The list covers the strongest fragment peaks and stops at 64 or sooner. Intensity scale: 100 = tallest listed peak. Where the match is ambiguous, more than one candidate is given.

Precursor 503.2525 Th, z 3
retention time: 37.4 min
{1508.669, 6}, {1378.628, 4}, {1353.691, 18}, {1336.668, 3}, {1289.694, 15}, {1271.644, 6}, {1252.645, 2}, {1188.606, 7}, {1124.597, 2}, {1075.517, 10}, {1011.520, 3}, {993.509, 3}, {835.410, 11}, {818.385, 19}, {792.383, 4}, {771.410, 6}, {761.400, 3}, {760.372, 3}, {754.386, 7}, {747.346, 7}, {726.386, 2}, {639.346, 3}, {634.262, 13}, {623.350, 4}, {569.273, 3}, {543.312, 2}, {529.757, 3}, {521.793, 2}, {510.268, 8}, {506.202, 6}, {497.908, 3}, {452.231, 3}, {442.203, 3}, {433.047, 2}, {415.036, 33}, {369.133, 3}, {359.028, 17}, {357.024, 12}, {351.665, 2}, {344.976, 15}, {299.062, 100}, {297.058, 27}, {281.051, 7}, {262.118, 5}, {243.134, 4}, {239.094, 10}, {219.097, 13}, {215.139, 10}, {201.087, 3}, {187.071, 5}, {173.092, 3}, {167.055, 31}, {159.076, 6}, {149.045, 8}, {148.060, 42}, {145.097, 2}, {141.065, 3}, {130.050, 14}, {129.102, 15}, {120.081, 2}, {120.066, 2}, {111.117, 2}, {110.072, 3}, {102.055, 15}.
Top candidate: SRM[+15.9949]DQLAKELTAE (confidence 0.99)
PTMs: oxidation on M3
Monoisotopic mass: 1506.7348 Da
Bond coverage: 8 of 12
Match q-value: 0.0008
Protein: Chromogranin-A (Chga, P26339)
Protein positions: 359-371
Species: Mus musculus
Observed mass: 1506.736 Da
Residues the ladder does not order: S1-D4, K8-E9
Fragment assignments:
y1	148.060
b7	818.385
immonium E	102.055
y1-H2O	130.050
b5	634.262
y2	219.097
b9	1075.517
b10	1188.606
b6	747.346
b7-CH4SO	754.386
b4	506.202
b11-H2O	1271.644
b9-CH4SO	1011.520
b4-CH4SO	442.203
b9-NH3^2	529.757
y2-H2O	201.087
y7	761.400

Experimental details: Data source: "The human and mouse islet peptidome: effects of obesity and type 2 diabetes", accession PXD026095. Species listed for the study: Homo sapiens and Mus musculus. Protease treatment was omitted before the peptides were measured. Source instrument: Q Exactive.